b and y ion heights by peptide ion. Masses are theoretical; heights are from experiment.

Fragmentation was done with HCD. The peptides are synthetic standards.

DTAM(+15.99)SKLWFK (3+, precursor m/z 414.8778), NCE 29
```
147.113 : 98.1% y1,
217.082 : 27.8% b2,
294.181 : 58.9% y2,
361.223 : 3.6% y5++,
404.739 : 22.2% y6++,
478.257 : 74.0% y7++,
480.261 : 42.6% y3,
513.776 : 100.0% y8++,
564.299 : 16.6% y9++,
593.345 : 46.8% y4,
721.440 : 15.2% y5,
808.472 : 53.5% y6,
955.507 : 5.4% y7
```

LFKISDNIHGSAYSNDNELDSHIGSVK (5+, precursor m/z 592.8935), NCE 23
```
147.113 : 10.3% y1,
246.181 : 1.8% y2,
261.160 : 8.4% b2,
320.692 : 2.4% y6++,
333.213 : 2.3% y3,
362.193 : 1.1% y10+++,
364.208 : 27.0% y7++,
389.255 : 3.1% b3,
390.235 : 13.3% y4,
400.207 : 6.9% y11+++,
404.884 : 1.5% b11+++,
421.722 : 42.8% y8++,
428.563 : 2.4% b12+++,
438.549 : 4.7% y12+++,
476.564 : 10.3% y13+++,
478.264 : 83.9% y9++,
502.339 : 5.2% b4,
503.319 : 7.1% y5,
505.574 : 5.0% y14+++,
511.928 : 6.5% b14+++,
534.795 : 8.7% b9++,
542.785 : 44.5% y10++,
549.942 : 2.4% b15+++,
583.608 : 1.8% y16+++,
588.285 : 21.1% b16+++,
599.807 : 55.2% y11++,
606.822 : 8.0% b11++,
642.341 : 100.0% b12++,
657.320 : 47.2% y12++,
669.313 : 4.9% b18+++,
714.342 : 19.8% y13++,
723.872 : 63.5% b13++,
727.410 : 6.4% y7,
757.858 : 8.4% y14++,
767.388 : 24.7% b14++,
824.410 : 10.8% b15++,
842.437 : 9.0% y8,
881.923 : 12.0% b16++,
955.521 : 4.9% y9,
1003.466 : 2.0% b18++
```

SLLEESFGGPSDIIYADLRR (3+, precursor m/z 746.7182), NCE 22
```
175.119 : 13.0% y1,
201.123 : 72.1% b2,
314.207 : 55.0% b3,
443.250 : 27.7% b4,
572.293 : 18.2% b5,
659.325 : 38.8% b6,
716.881 : 93.1% y13++,
790.415 : 100.0% y14++,
833.931 : 75.7% y15++,
898.452 : 70.8% y16++,
920.436 : 63.2% b9,
962.974 : 46.5% y17++,
1019.516 : 27.3% y18++
```

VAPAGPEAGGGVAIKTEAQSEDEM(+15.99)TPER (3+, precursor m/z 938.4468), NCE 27
```
171.113 : 23.4% b2,
175.119 : 13.9% y1,
268.166 : 29.9% b3,
339.203 : 14.6% b4,
396.224 : 39.8% b5,
401.214 : 33.6% y3,
502.262 : 13.9% y4,
619.254 : 4.5% y10++,
622.320 : 4.1% b7,
649.297 : 11.1% y5,
693.357 : 13.1% b8,
778.340 : 22.5% y6,
833.865 : 25.2% y14++,
864.421 : 29.6% b11,
890.407 : 13.3% y15++,
893.367 : 23.6% y7,
925.925 : 15.2% y16++,
975.460 : 6.9% y17++,
1003.970 : 8.1% y18++,
1022.410 : 18.5% y8,
1032.481 : 19.5% y19++,
1060.992 : 98.3% y20++,
1096.510 : 44.0% y21++,
1109.442 : 48.7% y9,
1161.032 : 8.1% y22++,
1207.063 : 10.2% b25++,
1209.558 : 100.0% y23++,
1238.069 : 95.3% y24++,
1273.587 : 34.0% y25++,
1308.537 : 27.7% y11,
1322.114 : 49.9% y26++,
1437.580 : 12.2% y12,
1538.628 : 20.2% y13,
1666.722 : 8.5% y14
```

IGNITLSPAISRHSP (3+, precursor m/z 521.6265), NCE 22
```
116.071 : 2.3% y1,
171.113 : 13.0% b2,
203.103 : 2.1% y2,
285.156 : 25.4% b3,
292.151 : 0.2% y5++,
340.162 : 0.3% y3,
348.693 : 0.3% y6++,
384.212 : 0.2% y7++,
398.240 : 13.2% b4,
432.738 : 9.0% y8++,
476.254 : 12.9% y9++,
496.263 : 0.3% y4,
499.287 : 3.1% b5,
532.796 : 22.7% y10++,
583.320 : 100.0% y11++,
612.372 : 1.0% b6,
639.862 : 21.0% y12++,
680.888 : 1.0% b13++,
696.379 : 0.6% y6,
696.883 : 24.4% y13++,
699.404 : 0.3% b7,
724.404 : 2.2% b14++,
725.394 : 48.9% y14++,
767.416 : 0.5% y7,
864.469 : 2.8% y8,
867.493 : 0.3% b9,
951.501 : 1.5% y9,
1064.585 : 0.3% y10,
1165.632 : 0.3% y11
```

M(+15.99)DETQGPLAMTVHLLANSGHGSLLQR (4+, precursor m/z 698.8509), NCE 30
```
175.119 : 12.1% y1,
263.070 : 44.1% b2,
392.112 : 38.4% b3,
405.733 : 9.4% y7++,
434.243 : 2.9% y8++,
477.759 : 2.9% y9++,
493.160 : 12.9% b4,
501.611 : 14.8% y14+++,
534.781 : 3.3% y10++,
568.316 : 4.1% y16+++,
570.299 : 8.9% y11++,
611.997 : 10.3% y17+++,
616.378 : 5.0% y5,
621.218 : 3.6% b5,
626.841 : 19.2% y12++,
635.676 : 14.8% y18+++,
673.399 : 28.4% y6,
678.240 : 4.5% b6,
683.383 : 30.0% y13++,
705.721 : 48.3% y20+++,
724.728 : 100.0% y21+++,
751.913 : 53.4% y14++,
767.415 : 11.7% y22+++,
801.097 : 14.2% y23+++,
801.447 : 28.6% y15++,
810.458 : 9.8% y7,
851.971 : 33.9% y16++,
882.454 : 4.4% y25+++,
917.491 : 51.2% y17++,
953.010 : 34.4% y18++,
954.512 : 10.4% y9,
1009.552 : 12.5% y19++,
1058.078 : 24.2% y20++,
1068.554 : 10.7% y10,
1086.589 : 36.3% y21++,
1139.592 : 14.4% y11,
1252.676 : 13.5% y12,
1365.760 : 4.5% y13
```

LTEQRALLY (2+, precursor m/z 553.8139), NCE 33
```
182.081 : 57.8% y1,
215.139 : 19.8% b2,
295.165 : 30.7% y2,
314.674 : 3.4% b5++,
344.182 : 0.7% b3,
350.193 : 17.5% b6++,
406.735 : 6.7% b7++,
463.277 : 1.5% b8++,
472.240 : 0.4% b4,
497.272 : 0.4% y8++,
628.341 : 10.2% b5,
635.388 : 9.2% y5,
699.378 : 46.0% b6,
763.446 : 27.1% y6,
812.462 : 100.0% b7,
892.489 : 69.0% y7,
925.547 : 36.3% b8,
993.536 : 41.4% y8
```

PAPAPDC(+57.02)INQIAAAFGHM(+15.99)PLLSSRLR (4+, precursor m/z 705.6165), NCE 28
```
169.097 : 27.7% b2,
175.119 : 13.2% y1,
266.150 : 4.3% b3,
337.187 : 28.6% b4,
434.240 : 7.9% b5,
500.942 : 7.5% y13+++,
524.621 : 8.7% y14+++,
548.300 : 12.3% y15+++,
641.856 : 16.3% y11++,
704.390 : 7.7% y19+++,
709.297 : 9.7% b7,
715.390 : 24.1% y12++,
750.909 : 25.6% y13++,
786.427 : 47.1% y14++,
821.946 : 100.0% y15++,
828.426 : 46.7% y22+++,
878.488 : 30.2% y16++,
884.456 : 15.7% y24+++,
936.424 : 10.0% b9,
1064.483 : 19.5% b10
```

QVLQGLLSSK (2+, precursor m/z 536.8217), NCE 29
```
147.113 : 8.5% y1,
228.134 : 26.4% b2,
234.145 : 16.5% y2,
321.177 : 38.7% y3,
341.218 : 14.0% b3,
366.716 : 7.3% y7++,
423.258 : 12.6% y8++,
434.261 : 24.1% y4,
547.345 : 8.2% y5,
604.366 : 90.5% y6,
732.425 : 44.7% y7,
845.509 : 100.0% y8,
926.531 : 1.1% b9,
944.578 : 7.7% y9
```

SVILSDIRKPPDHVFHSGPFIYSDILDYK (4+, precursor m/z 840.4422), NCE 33
```
147.113 : 46.2% y1,
187.108 : 96.0% b2,
300.192 : 42.0% b3,
310.176 : 100.0% y2,
425.203 : 41.5% y3,
538.287 : 32.7% y4,
651.371 : 24.2% y5,
661.377 : 8.4% b12++,
695.041 : 13.4% b19+++,
744.064 : 12.8% b20+++,
759.380 : 7.8% y13++,
766.398 : 18.6% y6,
853.430 : 50.9% y7,
903.466 : 15.4% b24+++,
921.505 : 14.2% b16++,
993.531 : 24.5% b18++,
1016.494 : 45.3% y8,
1019.507 : 13.3% y17++,
1020.526 : 23.7% y26+++,
1115.592 : 13.0% b20++,
1125.547 : 10.0% y19++,
1129.578 : 13.3% y9,
1276.646 : 10.4% y10,
1354.695 : 11.4% b24++,
1373.699 : 9.5% y11,
1517.752 : 10.3% y13
```

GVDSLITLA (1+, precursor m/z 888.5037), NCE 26
```
157.097 : 2.0% b2,
203.139 : 12.5% y2,
272.124 : 12.1% b3,
304.187 : 6.2% y3,
359.156 : 19.8% b4,
417.271 : 9.6% y4,
472.240 : 100.0% b5,
585.324 : 64.9% b6,
686.372 : 71.0% b7,
799.456 : 31.1% b8
```

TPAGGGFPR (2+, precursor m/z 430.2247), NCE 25
```
175.119 : 0.9% y1,
199.108 : 17.3% b2,
267.145 : 0.5% y5++,
270.145 : 9.0% b3,
272.172 : 2.3% y2,
295.656 : 0.4% y6++,
327.166 : 2.5% b4,
331.174 : 2.3% y7++,
379.701 : 100.0% y8++,
384.188 : 0.8% b5,
419.240 : 1.3% y3,
441.209 : 0.3% b6,
476.262 : 3.8% y4,
533.283 : 11.0% y5,
588.278 : 0.8% b7,
590.305 : 44.4% y6,
661.342 : 55.4% y7,
758.394 : 6.8% y8
```

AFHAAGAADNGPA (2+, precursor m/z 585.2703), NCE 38
```
187.108 : 100.0% y2,
244.129 : 16.0% y3,
349.174 : 1.8% b8++,
356.172 : 44.8% b3,
406.688 : 2.4% b9++,
427.209 : 27.4% b4,
492.220 : 2.2% b11++,
498.246 : 15.2% b5,
555.267 : 17.0% b6,
626.305 : 24.2% b7,
697.342 : 10.7% b8,
812.369 : 10.5% b9,
926.411 : 3.8% b10,
983.433 : 8.9% b11
```

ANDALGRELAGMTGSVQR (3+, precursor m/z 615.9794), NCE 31
```
175.119 : 15.9% y1,
186.087 : 22.3% b2,
301.114 : 36.4% b3,
303.178 : 8.1% y2,
324.177 : 7.4% y6++,
372.151 : 14.8% b4,
402.246 : 5.1% y3,
414.204 : 8.9% b8++,
470.746 : 2.9% b9++,
489.278 : 18.5% y4,
534.775 : 3.7% b11++,
546.299 : 78.6% y5,
647.347 : 77.3% y6,
652.841 : 3.6% y12++,
681.351 : 93.1% y13++,
737.893 : 89.3% y14++,
773.412 : 64.3% y15++,
778.388 : 17.3% y7,
827.401 : 17.8% b8,
830.925 : 100.0% y16++,
835.409 : 58.5% y8,
836.410 : 18.6% b17++,
887.947 : 10.1% y17++,
906.446 : 35.1% y9,
940.485 : 13.3% b9,
1011.522 : 14.1% b10,
1068.543 : 31.9% b11,
1199.584 : 7.9% b12
```